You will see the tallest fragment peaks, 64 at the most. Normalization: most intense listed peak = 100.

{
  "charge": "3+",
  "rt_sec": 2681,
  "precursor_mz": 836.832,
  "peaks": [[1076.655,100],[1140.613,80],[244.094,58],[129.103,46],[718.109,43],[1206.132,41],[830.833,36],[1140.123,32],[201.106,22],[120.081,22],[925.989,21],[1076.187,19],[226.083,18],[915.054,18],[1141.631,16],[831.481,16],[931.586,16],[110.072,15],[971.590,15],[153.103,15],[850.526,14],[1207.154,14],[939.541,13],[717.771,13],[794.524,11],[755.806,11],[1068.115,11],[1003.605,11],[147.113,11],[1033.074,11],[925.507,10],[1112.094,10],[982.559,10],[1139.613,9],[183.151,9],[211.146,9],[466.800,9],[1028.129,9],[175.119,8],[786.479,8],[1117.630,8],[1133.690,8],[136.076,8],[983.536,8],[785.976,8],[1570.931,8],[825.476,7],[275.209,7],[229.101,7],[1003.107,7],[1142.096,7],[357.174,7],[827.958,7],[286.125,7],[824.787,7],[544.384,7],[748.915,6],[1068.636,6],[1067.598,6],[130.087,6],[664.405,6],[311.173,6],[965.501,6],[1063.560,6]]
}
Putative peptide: ENLPLLEKGIEN(+0.98)LIHHIGIVKK, favoured
Ions assigned: 110.072 H immonium | 129.103 y1-H2O | 130.087 y1-NH3 | 147.113 y1 | 226.083 b2-H2O | 244.094 b2 | 275.209 y2 | 357.174 b3 | 544.384 y5 | 786.479 y14 2+ | 794.524 y7 | 830.833 precursor-H2O 3+ | 850.526 y15 2+ | 915.054 y16 2+ | 931.586 y8 | 971.590 y17 2+ | 1028.129 y18 2+ | 1068.115 b19 2+ | 1076.655 y19 2+ | 1117.630 b20 2+

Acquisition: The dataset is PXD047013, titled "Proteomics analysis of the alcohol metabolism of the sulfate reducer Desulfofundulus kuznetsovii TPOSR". organism=Desulfofundulus sp. TPOSR. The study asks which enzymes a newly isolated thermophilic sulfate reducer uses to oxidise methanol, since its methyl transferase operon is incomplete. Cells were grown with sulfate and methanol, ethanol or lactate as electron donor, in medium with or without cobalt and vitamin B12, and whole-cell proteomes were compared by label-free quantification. Conditions of this sample: strain: TPOSR (DSM 110707); genome: GCF_011393055.1; material: cells; treatment: lactate (20 mM) as electron donor; time: mid-exponential phase. Digestion enzyme: trypsin. Spectra were recorded on Orbitrap Exploris 480 using HCD fragmentation.